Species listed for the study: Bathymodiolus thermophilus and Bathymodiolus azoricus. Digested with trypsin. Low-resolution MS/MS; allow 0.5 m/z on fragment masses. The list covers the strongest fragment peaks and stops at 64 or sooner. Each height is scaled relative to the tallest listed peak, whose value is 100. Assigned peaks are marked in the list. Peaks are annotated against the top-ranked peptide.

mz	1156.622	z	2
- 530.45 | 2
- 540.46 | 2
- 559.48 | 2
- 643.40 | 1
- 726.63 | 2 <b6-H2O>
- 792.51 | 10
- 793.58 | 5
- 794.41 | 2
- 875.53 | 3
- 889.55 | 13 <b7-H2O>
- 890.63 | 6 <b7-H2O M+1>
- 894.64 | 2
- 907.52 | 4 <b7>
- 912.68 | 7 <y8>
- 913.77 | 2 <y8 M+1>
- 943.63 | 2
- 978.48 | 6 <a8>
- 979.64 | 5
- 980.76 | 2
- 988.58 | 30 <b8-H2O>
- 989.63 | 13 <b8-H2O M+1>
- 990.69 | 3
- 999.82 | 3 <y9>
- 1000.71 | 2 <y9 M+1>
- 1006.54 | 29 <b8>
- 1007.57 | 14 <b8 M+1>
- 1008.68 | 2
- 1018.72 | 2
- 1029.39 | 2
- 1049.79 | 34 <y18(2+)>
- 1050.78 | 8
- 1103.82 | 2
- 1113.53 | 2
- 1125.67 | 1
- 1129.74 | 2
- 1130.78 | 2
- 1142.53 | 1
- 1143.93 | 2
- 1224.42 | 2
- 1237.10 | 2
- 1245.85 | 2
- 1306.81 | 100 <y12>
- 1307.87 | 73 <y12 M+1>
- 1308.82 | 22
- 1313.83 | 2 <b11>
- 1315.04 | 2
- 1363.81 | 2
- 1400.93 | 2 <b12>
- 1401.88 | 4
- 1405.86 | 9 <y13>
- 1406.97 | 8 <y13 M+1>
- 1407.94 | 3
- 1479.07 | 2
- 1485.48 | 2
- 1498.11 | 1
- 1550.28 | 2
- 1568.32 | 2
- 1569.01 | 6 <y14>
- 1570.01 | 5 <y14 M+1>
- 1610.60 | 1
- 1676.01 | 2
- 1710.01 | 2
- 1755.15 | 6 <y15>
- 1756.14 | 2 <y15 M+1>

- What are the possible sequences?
  - TLPM[+15.9949]VWYVPPLSPIQNAIEK: 99%